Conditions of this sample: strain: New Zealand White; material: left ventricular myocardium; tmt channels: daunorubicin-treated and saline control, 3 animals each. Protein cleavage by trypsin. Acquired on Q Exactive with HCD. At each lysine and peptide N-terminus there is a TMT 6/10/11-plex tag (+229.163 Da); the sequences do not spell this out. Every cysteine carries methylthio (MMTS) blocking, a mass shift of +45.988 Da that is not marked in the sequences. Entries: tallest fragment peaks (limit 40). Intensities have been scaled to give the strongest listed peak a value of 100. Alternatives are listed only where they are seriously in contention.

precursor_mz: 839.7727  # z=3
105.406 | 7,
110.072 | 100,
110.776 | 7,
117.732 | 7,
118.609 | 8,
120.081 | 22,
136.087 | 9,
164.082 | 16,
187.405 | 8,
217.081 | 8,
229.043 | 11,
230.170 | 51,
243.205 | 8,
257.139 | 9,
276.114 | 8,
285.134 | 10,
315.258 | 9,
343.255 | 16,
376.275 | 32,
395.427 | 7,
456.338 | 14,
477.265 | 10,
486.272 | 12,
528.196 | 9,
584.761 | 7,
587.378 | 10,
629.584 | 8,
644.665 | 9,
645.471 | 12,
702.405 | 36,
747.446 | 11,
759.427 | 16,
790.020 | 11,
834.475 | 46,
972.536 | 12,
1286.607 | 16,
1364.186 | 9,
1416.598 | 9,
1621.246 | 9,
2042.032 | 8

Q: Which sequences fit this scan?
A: {"ILMDGPEDADLFHSEEIK": "99%"}

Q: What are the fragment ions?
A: 110.07 (Imm-H), 230.17 (cleaved tag), 834.48 (y5), 702.41 (b4), 376.28 (y1), 120.08 (Imm-F), 1286.61 (b10), 759.43 (b5), 343.26 (b1), 456.34 (b2), 486.27 (y6++), 747.45 (y4), 477.27 (y6-H2O++), 587.38 (b3), 285.13 (internal-FH), 257.14 (internal-FH-CO), 528.20 (internal-PEDAD), 315.26 (a1), 217.08 (internal-SE)

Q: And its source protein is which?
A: 5'-AMP-activated protein kinase subunit beta-1 (PRKAB1, A0A5F9C4L4), residues 36 to 53.

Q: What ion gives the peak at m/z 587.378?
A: For m/z 587.378, the assignment is b3: the first 3 residues (ILM), charge 1+.

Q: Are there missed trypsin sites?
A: The peptide contains none.